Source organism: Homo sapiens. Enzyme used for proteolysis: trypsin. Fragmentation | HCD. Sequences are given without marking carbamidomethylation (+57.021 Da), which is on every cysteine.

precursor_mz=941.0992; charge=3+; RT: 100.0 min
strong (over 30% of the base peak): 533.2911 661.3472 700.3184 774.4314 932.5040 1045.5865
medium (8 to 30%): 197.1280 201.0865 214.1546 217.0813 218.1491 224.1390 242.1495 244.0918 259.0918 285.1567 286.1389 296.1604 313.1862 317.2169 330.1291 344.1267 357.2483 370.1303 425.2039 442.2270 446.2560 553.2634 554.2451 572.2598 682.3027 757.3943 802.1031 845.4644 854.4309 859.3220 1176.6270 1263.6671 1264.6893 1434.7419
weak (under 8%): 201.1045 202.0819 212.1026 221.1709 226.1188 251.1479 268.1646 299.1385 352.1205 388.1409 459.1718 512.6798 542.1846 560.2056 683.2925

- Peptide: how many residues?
  26 amino acid residues.

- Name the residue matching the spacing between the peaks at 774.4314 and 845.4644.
  Delta = 71.0330; match: alanine (A) (residue mass 71.0371).

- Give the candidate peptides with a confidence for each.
  QLAEEEPMDTDQGNSMLSAIQSEVAK
Estimated confidence: 99%

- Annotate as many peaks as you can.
  int(AE) 201.0865, int(NS) 202.0819, a2 214.1546, int(DT) 217.0813, y2 218.1491, b2-H2O 224.1390, b2 242.1495, int(DQ) 244.0918, int(EE) 259.0918, b3-NH3 296.1604, b3 313.1862, y3 317.2169, int(AEE) 330.1291, int(PMD) 344.1267, b4-NH3 425.2039, b4 442.2270, y4 446.2560, int(AEEE) 459.1718, y5 533.2911, b5-H2O 553.2634, b5-NH3 554.2451, y6 661.3472, b6-H2O 682.3027, b6-NH3 683.2925, b6 700.3184, y7 774.4314, y8 845.4644, y9 932.5040, y10 1045.5865, y11 1176.6270, y12 1263.6671, y14 1434.7419

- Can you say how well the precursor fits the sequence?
  Expected m/z 941.1004; deviation -1.3 ppm.

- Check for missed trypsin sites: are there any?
  None.